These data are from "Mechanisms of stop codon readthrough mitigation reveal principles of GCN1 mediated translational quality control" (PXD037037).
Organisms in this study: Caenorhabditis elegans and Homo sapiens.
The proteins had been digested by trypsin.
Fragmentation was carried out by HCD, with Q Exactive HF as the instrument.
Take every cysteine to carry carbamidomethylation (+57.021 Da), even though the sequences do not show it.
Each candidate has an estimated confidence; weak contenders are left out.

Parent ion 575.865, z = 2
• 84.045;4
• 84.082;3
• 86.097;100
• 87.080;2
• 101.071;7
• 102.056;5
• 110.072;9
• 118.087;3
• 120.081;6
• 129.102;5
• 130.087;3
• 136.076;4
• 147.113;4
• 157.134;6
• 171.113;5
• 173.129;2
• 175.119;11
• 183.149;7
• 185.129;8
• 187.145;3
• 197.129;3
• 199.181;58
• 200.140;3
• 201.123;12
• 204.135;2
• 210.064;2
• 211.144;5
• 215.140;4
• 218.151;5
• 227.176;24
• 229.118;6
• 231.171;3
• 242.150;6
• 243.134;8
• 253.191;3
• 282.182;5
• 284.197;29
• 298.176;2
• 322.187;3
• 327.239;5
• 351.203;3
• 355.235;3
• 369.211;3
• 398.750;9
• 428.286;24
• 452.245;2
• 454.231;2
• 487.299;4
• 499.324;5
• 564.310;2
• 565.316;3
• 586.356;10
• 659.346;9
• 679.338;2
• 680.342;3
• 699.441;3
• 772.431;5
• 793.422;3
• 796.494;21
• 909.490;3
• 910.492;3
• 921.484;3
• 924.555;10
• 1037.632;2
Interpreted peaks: 84.08 immonium K-17 | 86.10 immonium L/I | 129.10 y1-18 | 130.09 y1-17 | 147.11 y1 | 157.13 internal LA-28 | 171.11 internal LG | 183.15 internal PL-28 | 185.13 internal LA | 199.18 a2 | 200.14 y2-18 | 201.12 y2-17 | 211.14 internal PL | 218.15 y2 | 227.18 b2 | 242.15 internal LGA | 282.18 internal APL | 284.20 b3 | 298.18 internal PLS | 327.24 a4 | 355.24 b4 | 369.21 internal APLS | 398.75 y8^2 | 428.29 y4 | 499.32 y5 | 586.36 y6 | 699.44 y7 | 796.49 y8 | 924.56 y10 | 1037.63 y11
Candidate: ILGAPLSAPLAK, 0.99
Modifications: none | Explained intensity: 73% | Protein: Leucine--tRNA ligase (lars-1, Q09996) | Residues: 358-369 | Order not fixed by the main ion series: P9-L10